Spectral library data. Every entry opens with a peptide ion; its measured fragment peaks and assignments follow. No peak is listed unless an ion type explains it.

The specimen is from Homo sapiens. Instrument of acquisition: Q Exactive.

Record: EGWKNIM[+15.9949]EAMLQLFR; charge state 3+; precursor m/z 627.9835
```text
159.0912: 44 [Imm-W]
175.1183: 29 [y1]
322.1851: 33 [y2]
429.2016: 27 [b7-H2O++]
435.2692: 54 [y3]
546.3027: 32 [y4-NH3]
563.3284: 86 [y4]
676.4101: 100 [y5]
710.3601: 36 [b6-H2O]
807.4449: 95 [y6]
808.4608: 54 [y6 M+1]
878.4827: 30 [y7]
986.4412: 25 [b8-H2O]
1007.5377: 23 [y8]
1008.5287: 23 [y8 M+1]
```
P(correct): 0.99

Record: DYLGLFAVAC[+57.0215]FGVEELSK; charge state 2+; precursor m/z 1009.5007
```text
147.1122: 12 [y1]
234.1443: 24 [y2]
251.1012: 35 [a2]
279.0971: 56 [b2]
318.1800: 15 [GLF internal]
334.1747: 14 [YLG internal]
347.2285: 9 [y3]
389.2167: 17 [GLFA internal]
392.1828: 20 [b3]
449.2015: 67 [b4]
476.2711: 14 [y4]
534.2922: 19 [a5]
562.2881: 28 [b5]
605.3157: 21 [y5]
704.3878: 10 [y6]
709.3571: 12 [b6]
761.3918: 38 [y7]
780.3962: 25 [b7]
908.4709: 29 [y8]
1068.4967: 47 [y9]
1139.5336: 100 [y10]
1238.6206: 57 [y11]
1239.6050: 34 [b11-H2O]
1309.6442: 62 [y12]
1456.7087: 65 [y13]
1626.8185: 18 [y15]
```
P(correct): 0.99

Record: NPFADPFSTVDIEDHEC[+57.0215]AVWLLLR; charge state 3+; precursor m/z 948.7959
```text
195.0755: 11 [b2-NH3]
212.1021: 29 [b2]
217.1328: 22 [PF-CO internal]
245.1274: 20 [PF internal]
316.1653: 10 [PFA internal]
334.1374: 9 [FAD internal]
341.1596: 23 [b3-H2O]
342.1423: 36 [b3-NH3]
359.1698: 44 [b3]
401.2850: 8 [y3]
413.1798: 14 [b4-NH3]
430.2074: 16 [b4]
431.1905: 31 [PFAD internal]
511.1810: 15 [EDHE internal]
528.2060: 11 [b5-NH3]
545.2336: 27 [b5]
647.3005: 13 [PFSTVD internal]
648.8456: 9 [y10++]
700.4468: 17 [y5]
827.4203: 10 [y13++]
884.9340: 11 [y14++]
910.7753: 9 [y23+++]
934.4678: 11 [y15++]
984.9913: 12 [y16++]
1028.5098: 24 [y17++]
1030.5826: 16 [y8]
1102.0420: 10 [y18++]
1102.5442: 16 [y18++ M+1]
1141.5624: 11 [y19-H2O++]
1150.5690: 100 [y19++]
1159.6261: 15 [y9]
1208.0847: 34 [y20++]
1243.6083: 30 [y21++]
1296.6841: 14 [y10]
1317.1364: 10 [y22++]
1411.7089: 16 [y11]
1540.7548: 16 [y12]
1768.8604: 16 [y14]
```
P(correct): 0.99

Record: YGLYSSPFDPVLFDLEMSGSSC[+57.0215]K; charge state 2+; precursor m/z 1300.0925
```text
221.0917: 19 [b2]
334.1741: 42 [b3]
360.1542: 27 [PFD internal]
447.1860: 16 [SPFD internal]
459.2245: 45 [FDPV internal]
625.2554: 23 [y6]
671.3045: 22 [b6]
756.2888: 21 [y7]
998.4223: 28 [y9]
1113.4521: 26 [y10]
1260.5217: 30 [y11]
1373.6024: 41 [y12]
1569.7183: 100 [y14]
1684.7527: 21 [y15]
1928.8700: 67 [y17]
```
P(correct): 0.99

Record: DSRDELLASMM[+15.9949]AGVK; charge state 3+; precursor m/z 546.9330
```text
129.1024: 12 [y1-H2O]
130.0858: 8 [y1-NH3]
131.0815: 15 [AS-CO internal]
147.1125: 15 [y1]
159.0761: 20 [AS internal]
303.2022: 8 [y3]
374.2375: 14 [y4]
457.2777: 7 [y5-CH4SO]
521.2767: 18 [y5]
588.3195: 7 [y6-CH4SO]
603.2360: 51 [b5]
652.3135: 18 [y6]
675.3488: 23 [y7-CH4SO]
688.3263: 9 [a6]
716.3189: 100 [b6]
739.3457: 39 [y7]
746.3853: 27 [y8-CH4SO]
801.4105: 10 [a7]
810.3821: 41 [y8]
829.4030: 35 [b7]
900.4395: 7 [b8]
```
P(correct): 0.90
Lower-ranked matches: DSRDELLASM[+15.9949]MAGVK - 0.05

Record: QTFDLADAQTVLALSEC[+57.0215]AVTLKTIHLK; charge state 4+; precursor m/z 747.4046
```text
212.1039: 17 [b2-H2O]
260.1972: 19 [y2]
377.1096: 12 [SEC[+57.0215] internal]
397.2554: 32 [y3]
475.1820: 45 [b4-NH3]
588.2743: 11 [b5-NH3]
611.3906: 12 [y5]
642.3818: 21 [y11++]
676.3253: 14 [b6]
706.8988: 20 [y12++]
739.4877: 13 [y6]
750.4172: 61 [y13++]
773.3400: 16 [b7-H2O]
791.3574: 35 [b7]
806.9576: 77 [y14++]
842.4774: 90 [y15++]
899.0163: 100 [y16++]
948.5518: 20 [y17++]
953.6063: 36 [y8]
1052.6759: 15 [y9]
1073.4751: 20 [b10-H2O]
1283.7644: 14 [y11]
```
P(correct): 0.99